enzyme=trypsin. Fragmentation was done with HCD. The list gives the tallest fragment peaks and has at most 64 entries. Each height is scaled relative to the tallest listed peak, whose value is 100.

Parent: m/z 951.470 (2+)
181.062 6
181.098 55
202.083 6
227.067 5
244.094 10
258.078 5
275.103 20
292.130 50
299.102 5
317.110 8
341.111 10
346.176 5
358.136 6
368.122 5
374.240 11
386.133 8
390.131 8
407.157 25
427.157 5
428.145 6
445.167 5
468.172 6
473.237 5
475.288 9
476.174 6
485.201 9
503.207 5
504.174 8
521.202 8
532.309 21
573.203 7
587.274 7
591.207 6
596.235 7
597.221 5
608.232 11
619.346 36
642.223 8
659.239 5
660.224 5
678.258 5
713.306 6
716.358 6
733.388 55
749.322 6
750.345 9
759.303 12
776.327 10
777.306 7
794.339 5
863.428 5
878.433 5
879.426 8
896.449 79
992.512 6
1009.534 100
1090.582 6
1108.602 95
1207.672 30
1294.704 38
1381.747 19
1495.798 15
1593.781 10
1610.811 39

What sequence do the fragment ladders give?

Precursor: m/z 951.470; charge: 2+; neutral mass: 1900.925 Da.

Stepping through the y ions from the C-terminus, beginning from water plus a proton (19.018):
y? 374.240: +355.222 = an unread stretch
y? 475.288: +101.048 = T
y? 532.309: +57.021 = G
y? 619.346: +87.037 = S
y? 733.388: +114.042 = N
y? 896.449: +163.061 = Y
y? 1009.534: +113.085 = L/I
y? 1108.602: +99.068 = V
y? 1207.672: +99.070 = V
y? 1294.704: +87.032 = S
y? 1381.747: +87.043 = S
y? 1495.798: +114.051 = N
y? 1610.811: +115.013 = D
From the last y ion to the whole peptide (MH+): 291.12 = perhaps Q + Y (order unknown)

From the N-terminus, the b series, with one proton (1.007) as its origin:
b2 292.130: +291.123 = perhaps Q + Y (order unknown)
b3 407.157: +115.027 = D
b4 521.202: +114.045 = N
b5 608.232: +87.030 = S
b7 794.339: +186.107 = perhaps S + V (order unknown)

Partial sequence: <gap 291.123>DNSSVVLYNSGT<gap 355.222>. Leu and Ile weigh the same, so both are written L.

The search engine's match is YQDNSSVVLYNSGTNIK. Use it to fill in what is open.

291.123 Da is YQ, whose residues add up to 291.122.
355.222 Da is NIK, whose residues add up to 355.222.
Whole peptide: calculated 1900.917 Da, measured 1900.925.

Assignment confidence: 99%
Ions assigned:
  1009.53 y9
  1108.60 y10
  896.45 y8
  733.39 y7
  292.13 b2
  1610.81 y15
  1294.70 y12
  619.35 y6
  1207.67 y11
  407.16 b3
  532.31 y5
  275.10 b2-NH3
  1381.75 y13
  1495.80 y14
  608.23 b5
  374.24 y3
  1593.78 y15-NH3
  776.33 b7-H2O
  244.09 int. QD
  475.29 y4
  879.43 y8-NH3
  317.11 int. DNS
  521.20 b4
  504.17 b4-NH3
  390.13 b3-NH3
  777.31 b7-NH3
  992.51 y9-NH3
  716.36 y7-NH3
  591.21 b5-NH3
  358.14 int. QDN
  1090.58 y10-H2O
  202.08 int. NS
  878.43 y8-H2O
  445.17 int. QDNS
  794.34 b7
  299.10 int. DNS-H2O